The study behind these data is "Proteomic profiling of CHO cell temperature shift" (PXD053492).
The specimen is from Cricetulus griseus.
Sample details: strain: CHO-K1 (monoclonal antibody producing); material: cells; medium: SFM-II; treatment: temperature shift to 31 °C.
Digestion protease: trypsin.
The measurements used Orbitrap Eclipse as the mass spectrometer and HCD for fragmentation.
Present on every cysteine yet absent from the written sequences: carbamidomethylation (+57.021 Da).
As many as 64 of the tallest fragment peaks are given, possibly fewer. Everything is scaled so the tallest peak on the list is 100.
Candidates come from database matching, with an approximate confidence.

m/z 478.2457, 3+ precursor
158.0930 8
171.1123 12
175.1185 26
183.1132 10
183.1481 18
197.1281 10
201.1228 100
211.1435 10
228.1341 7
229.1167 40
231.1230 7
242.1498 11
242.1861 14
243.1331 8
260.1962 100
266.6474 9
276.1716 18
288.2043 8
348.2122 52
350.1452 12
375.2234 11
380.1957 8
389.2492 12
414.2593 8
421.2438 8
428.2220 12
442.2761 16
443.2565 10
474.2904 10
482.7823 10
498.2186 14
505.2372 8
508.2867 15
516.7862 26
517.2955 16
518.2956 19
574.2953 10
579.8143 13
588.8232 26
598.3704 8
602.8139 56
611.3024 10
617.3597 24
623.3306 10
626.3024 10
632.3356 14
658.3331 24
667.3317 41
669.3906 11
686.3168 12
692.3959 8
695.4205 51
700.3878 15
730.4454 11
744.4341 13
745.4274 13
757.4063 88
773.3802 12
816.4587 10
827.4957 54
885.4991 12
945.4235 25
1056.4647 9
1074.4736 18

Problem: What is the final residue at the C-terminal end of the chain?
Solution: That is lysine (K).

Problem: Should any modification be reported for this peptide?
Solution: Nope.

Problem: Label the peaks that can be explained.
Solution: 260.1962 is y2, 375.2234 is y3, 474.2904 is y4, 700.3878 is y6, 757.4063 is y7, 885.4991 is y8, 443.2565 is y8(2+), 516.7862 is y9(2+), 574.2953 is y10(2+), 602.8139 is y11(2+), 667.3317 is y12(2+), 229.1167 is b2, 242.1861 is y2-H2O, 658.3331 is y12-H2O(2+), 201.1228 is a2, 276.1716 is int FK

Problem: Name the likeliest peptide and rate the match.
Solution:
- VEGDFKGPEVDIK [confident]
Probable co-eluting peptide: KHLEINPDHPIVETLR (4+), giving 175.1185 is y1, 288.2043 is y2, 389.2492 is y3, 508.2867 is b4, 617.3597 is y5, 730.4454 is y6, 827.4957 is y7